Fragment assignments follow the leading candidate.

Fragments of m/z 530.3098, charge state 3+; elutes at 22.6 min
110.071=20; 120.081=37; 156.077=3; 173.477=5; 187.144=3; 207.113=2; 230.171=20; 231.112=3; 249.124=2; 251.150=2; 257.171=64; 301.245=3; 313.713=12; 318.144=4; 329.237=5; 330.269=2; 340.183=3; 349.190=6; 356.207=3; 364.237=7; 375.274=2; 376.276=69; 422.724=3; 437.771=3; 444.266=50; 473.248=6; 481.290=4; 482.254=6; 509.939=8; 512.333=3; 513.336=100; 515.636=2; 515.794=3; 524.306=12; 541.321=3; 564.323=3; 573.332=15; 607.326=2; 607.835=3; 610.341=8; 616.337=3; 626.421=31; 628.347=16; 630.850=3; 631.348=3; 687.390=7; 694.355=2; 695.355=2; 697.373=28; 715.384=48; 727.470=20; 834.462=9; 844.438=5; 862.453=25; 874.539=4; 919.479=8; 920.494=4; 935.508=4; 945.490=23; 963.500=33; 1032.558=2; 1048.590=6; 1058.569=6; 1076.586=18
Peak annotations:
376.28: y1
513.34: y2
257.17: y2++
626.42: y3
313.71: y3++
727.47: y4
364.24: y4++
874.54: y5
437.77: y5++
481.29: y6++
573.33: y8++
630.85: y9++
329.24: b1
444.27: b2
541.32: b3
628.35: b4
715.38: b5
862.45: b6
963.50: b7
1076.59: b8
607.33: b9++
515.79: y7-H2O++
564.32: y8-H2O++
610.34: b4-H2O
697.37: b5-H2O
844.44: b6-H2O
945.49: b7-H2O
1058.57: b8-H2O
301.25: a1
687.39: a5
834.46: a6
935.51: a7
1048.59: a8
524.31: precursor-H2O+++
231.11: internal FT-H2O
249.12: internal FT
251.15: internal LH
110.07: H immonium
120.08: F immonium
230.17: intact tag
631.35: y9++ 13C
Potential peptides:
  (+229.16)-VDPSSFTLHK(+229.16) 99%
Chemical formula: C67[13C]8H119N15[15N]2O20
Calculated monoisotopic mass: 1587.9026 Da
Error: +3.1 ppm
Explained intensity: 89%
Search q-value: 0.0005
From protein: Fibrocystin-L (CHLRE_07g340450v5, A0A2K3DKH4)
Protein positions: 3062-3071
Observed mass: 1587.908 Da

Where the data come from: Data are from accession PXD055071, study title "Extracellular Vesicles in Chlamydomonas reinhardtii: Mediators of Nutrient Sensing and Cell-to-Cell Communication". Sample species: Chlamydomonas reinhardtii. Experimental condition: material: extracellular vesicles from culture medium. The proteins had been digested by trypsin. The spectra come from Orbitrap Fusion, and fragmentation was by HCD.